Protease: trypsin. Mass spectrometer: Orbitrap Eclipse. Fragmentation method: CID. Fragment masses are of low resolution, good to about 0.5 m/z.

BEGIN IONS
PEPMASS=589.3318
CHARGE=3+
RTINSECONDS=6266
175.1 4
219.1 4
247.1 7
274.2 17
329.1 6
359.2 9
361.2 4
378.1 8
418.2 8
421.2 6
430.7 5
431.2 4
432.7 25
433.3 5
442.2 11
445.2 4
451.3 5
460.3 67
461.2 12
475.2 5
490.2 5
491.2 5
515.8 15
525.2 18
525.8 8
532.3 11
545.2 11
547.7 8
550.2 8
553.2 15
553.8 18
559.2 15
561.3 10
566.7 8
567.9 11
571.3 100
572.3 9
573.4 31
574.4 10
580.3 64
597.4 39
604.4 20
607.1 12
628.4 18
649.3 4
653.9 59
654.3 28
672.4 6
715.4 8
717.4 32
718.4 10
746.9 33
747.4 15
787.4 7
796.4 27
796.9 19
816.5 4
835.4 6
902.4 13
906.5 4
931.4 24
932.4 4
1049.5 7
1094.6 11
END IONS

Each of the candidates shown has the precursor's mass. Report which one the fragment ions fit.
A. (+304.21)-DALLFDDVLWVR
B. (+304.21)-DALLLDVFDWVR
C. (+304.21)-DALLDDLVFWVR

Option A, (+304.21)-DALLFDDVLWVR.

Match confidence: 99%
Labelled peaks: y1 (175.1), y2 (274.2), b5^2 (432.7), y3-H2O (442.2), y3 (460.3), y3+i (461.2), b6^2 (490.2), b2 (491.2), y8^2 (525.2), b7^2 (547.7), y4 (573.4), y4+i (574.4), b8^2 (597.4), b3 (604.4), b9^2 (653.9), y5 (672.4), b4 (717.4), b4+i (718.4), b10^2 (746.9), y6 (787.4), b11^2 (796.4), y7 (902.4), y8 (1049.5), b7 (1094.6)